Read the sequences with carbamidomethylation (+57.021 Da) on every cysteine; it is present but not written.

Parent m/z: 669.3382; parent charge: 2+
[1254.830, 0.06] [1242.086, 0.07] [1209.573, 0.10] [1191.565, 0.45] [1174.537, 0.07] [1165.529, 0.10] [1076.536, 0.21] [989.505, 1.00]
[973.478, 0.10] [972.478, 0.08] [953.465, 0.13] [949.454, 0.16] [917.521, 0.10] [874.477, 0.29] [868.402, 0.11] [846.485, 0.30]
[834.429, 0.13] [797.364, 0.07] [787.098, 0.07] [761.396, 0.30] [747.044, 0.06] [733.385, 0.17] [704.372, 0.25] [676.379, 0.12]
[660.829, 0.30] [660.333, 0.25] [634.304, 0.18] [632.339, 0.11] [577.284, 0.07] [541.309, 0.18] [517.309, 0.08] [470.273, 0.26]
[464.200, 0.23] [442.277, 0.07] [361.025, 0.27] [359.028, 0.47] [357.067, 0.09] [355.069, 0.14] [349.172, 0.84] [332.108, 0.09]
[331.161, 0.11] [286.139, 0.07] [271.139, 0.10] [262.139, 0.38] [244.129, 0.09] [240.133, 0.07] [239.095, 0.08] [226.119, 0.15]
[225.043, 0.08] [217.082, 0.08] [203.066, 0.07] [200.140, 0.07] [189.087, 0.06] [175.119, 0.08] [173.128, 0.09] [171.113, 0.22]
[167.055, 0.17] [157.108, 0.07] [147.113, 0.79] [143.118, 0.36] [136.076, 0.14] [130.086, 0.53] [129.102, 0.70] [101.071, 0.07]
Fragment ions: 147.113 -> y1, 262.139 -> y2, 349.172 -> y3, 464.200 -> y4, 577.284 -> y5, 634.304 -> y6, 797.364 -> y7, 868.402 -> y8, 470.273 -> b4, 541.309 -> b5, 704.372 -> b6, 761.396 -> b7, 874.477 -> b8, 989.505 -> b9, 1076.536 -> b10, 1191.565 -> b11, 129.102 -> y1-H2O, 130.086 -> y1-NH3, 244.129 -> y2-H2O, 331.161 -> y3-H2O, 972.478 -> b9-NH3, 1174.537 -> b11-NH3, 442.277 -> a4, 676.379 -> a6, 846.485 -> a8, 660.333 -> p-H2O++, 660.829 -> p-NH3++, 203.066 -> int DS, 286.139 -> int GLD, 136.076 -> imm. Y
Suggested sequence: RALEAYGLDSDK
Posterior probability: 0.99
Alternatives: none in contention
Mods: none | Molecular formula: C57H92N16O21 | Share of listed intensity explained: 67% | Bonds covered: 8 of 11 | Neutral mass: 1336.662 Da | Residues whose order the peaks leave open: R1-E4
Probably mixed in: GLSEDTTDQTLR (2+, m/z 668.32): 171.113 -> b2, 175.119 -> y1, 517.309 -> y4, 632.339 -> y5, 733.385 -> y6, 834.429 -> y7, 949.454 -> y8, 1165.529 -> y10

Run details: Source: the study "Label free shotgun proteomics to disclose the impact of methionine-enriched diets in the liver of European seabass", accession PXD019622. The sample under study is from Dicentrarchus labrax. Conditions of this sample: material: liver; time: 85 days of feeding. Protein cleavage by trypsin. Spectra were acquired on Q Exactive.